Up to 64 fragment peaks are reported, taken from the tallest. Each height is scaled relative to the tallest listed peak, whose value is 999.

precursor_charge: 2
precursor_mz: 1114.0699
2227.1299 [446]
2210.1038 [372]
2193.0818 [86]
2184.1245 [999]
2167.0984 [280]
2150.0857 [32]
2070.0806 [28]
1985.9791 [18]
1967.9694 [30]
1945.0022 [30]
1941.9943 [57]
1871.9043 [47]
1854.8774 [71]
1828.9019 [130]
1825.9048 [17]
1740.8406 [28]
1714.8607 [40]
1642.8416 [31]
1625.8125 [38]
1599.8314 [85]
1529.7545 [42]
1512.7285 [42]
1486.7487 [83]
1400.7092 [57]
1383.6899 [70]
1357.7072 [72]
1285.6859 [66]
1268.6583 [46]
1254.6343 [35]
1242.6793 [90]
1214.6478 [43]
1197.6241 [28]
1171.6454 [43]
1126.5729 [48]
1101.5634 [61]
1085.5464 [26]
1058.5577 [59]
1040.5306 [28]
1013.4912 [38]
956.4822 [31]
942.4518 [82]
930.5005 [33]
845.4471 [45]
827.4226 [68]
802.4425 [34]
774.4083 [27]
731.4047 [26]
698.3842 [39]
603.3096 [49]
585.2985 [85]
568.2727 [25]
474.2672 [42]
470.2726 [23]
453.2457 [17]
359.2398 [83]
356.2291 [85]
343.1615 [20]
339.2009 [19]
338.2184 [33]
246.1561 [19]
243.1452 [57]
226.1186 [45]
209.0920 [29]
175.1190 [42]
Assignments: 175.1190 is y1 +R, 246.1561 is y2 +A, 359.2398 is y3 +L, 474.2672 is y4 +D, 603.3096 is y5 +E, 774.4083 is y6 +K[+43.0058], 845.4471 is y7 +A, 1101.5634 is y9 +QQ, 1214.6478 is y10 +L, 1285.6859 is y11 +A, 1400.7092 is y12 +D, 1529.7545 is y13 +E, 1642.8416 is y14 +L, 1871.9043 is y16 +ND, 243.1452 is b2 +NK, 356.2291 is b3 +L, 470.2726 is b4 +N, 585.2985 is b5 +D, 698.3842 is b6 +L, 827.4226 is b7 +E, 942.4518 is b8 +D, 1013.4912 is b9 +A, 1126.5729 is b10 +L, 1254.6343 is b11 +Q, 956.4822 is y8-NH3, 1197.6241 is y10-NH3, 1268.6583 is y11-NH3, 1383.6899 is y12-NH3, 1512.7285 is y13-NH3, 1625.8125 is y14-NH3, 1740.8406 is y15-NH3, 1854.8774 is y16-NH3, 1967.9694 is y17-NH3, 226.1186 is b2-NH3, 338.2184 is b3-H2O, 339.2009 is b3-NH3, 453.2457 is b4-NH3, 568.2727 is b5-NH3, 2227.1299 is precursor, 343.1615 is internal LND
Assignment: NKLNDLEDALQQAK[+43.0058]EDLAR [0.80]
Observed mass: 2226.125 Da

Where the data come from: The sample was taken from Enterobacter cloacae. The peptides result from digestion with trypsin. Analysis was carried out on Q Exactive Plus. Where isotope peaks gave a fragment's charge, it was converted to its singly charged m/z.